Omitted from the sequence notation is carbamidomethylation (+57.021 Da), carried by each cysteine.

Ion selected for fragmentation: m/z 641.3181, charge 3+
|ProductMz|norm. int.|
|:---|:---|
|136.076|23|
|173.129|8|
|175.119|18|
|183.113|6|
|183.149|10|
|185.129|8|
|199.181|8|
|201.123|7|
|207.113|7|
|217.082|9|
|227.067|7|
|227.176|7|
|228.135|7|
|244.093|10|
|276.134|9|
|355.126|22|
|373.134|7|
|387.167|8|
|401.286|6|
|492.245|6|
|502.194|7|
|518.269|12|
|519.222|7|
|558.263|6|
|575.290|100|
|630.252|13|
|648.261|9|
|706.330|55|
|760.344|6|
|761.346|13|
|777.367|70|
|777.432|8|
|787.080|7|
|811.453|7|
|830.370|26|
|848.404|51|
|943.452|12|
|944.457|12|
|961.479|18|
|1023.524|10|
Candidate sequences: {"EDQFQLSLLAAMGNTQR": "high"}
Molecular formula: C81H132N24O28S
Theoretical neutral mass: 1920.9364 Da
Precursor error: -2.0 ppm
Intensity explained: 85%
Bond coverage: 9 of 16
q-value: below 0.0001
Fragment matches: 175.119 y1 | 518.269 y4 | 575.290 y5 | 706.330 y6 | 777.367 y7 | 848.404 y8 | 373.134 b3 | 648.261 b5 | 761.346 b6 | 558.263 y5-NH3 | 760.344 y7-NH3 | 944.457 y9-NH3 | 227.067 b2-H2O | 355.126 b3-H2O | 502.194 b4-H2O | 630.252 b5-H2O | 830.370 b7-H2O | 943.452 b8-H2O | 217.082 a2 | 961.479 precursor++ | 173.129 internal-LS-CO | 183.113 internal-LS-H2O | 185.129 internal-LA | 199.181 internal-LL-CO | 201.123 internal-LS | 227.176 internal-LL | 244.093 internal-DQ | 276.134 internal-QF | 519.222 internal-DQFQ

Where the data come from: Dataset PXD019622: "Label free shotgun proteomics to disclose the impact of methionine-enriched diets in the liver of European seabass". The material is from Dicentrarchus labrax. Conditions of this sample: material: liver; time: 85 days of feeding. Proteolysis was carried out with trypsin. Instrument | Q Exactive.